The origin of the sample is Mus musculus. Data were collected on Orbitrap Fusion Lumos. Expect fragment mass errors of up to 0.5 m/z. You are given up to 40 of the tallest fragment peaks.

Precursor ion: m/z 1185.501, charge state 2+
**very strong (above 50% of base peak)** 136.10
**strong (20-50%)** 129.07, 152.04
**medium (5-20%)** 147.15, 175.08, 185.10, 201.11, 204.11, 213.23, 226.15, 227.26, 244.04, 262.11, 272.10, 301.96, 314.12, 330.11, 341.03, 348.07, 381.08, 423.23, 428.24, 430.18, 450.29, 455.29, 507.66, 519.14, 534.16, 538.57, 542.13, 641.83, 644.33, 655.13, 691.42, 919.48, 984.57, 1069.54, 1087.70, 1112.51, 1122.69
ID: unidentified
Measured neutral mass: 2368.987 Da